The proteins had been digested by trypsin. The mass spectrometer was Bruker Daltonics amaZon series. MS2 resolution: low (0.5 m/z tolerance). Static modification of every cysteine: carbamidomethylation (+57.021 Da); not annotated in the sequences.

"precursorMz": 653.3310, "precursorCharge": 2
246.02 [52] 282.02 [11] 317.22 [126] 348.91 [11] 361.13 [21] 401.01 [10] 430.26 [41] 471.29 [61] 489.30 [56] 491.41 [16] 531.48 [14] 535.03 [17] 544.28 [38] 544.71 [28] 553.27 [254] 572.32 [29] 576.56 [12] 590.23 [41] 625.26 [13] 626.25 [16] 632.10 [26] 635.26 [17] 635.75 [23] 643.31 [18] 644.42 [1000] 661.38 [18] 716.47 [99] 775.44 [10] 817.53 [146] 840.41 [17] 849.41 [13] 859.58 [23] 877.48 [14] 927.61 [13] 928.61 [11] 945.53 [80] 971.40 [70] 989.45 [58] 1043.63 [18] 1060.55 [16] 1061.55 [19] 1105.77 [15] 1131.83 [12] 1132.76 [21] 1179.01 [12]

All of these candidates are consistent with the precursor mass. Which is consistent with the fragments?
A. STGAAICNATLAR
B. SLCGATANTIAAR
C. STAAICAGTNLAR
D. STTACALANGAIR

Choice B (SLCGATANTIAAR). Matched b and y ion counts: 8 for A, 17 for B, 3 for C and 3 for D.

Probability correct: 99%
Ions assigned: 644.42: parent-H2O++; 553.27: y11++; 817.53: y8; 317.22: y3; 716.47: y7; 945.53: y10; 971.40: b10-H2O; 471.29: b5-H2O; 989.45: b10; 489.30: b5; 590.23: b6; 430.26: y4; 544.28: y11-H2O++; 572.32: b6-H2O; 361.13: b3; 1060.55: b11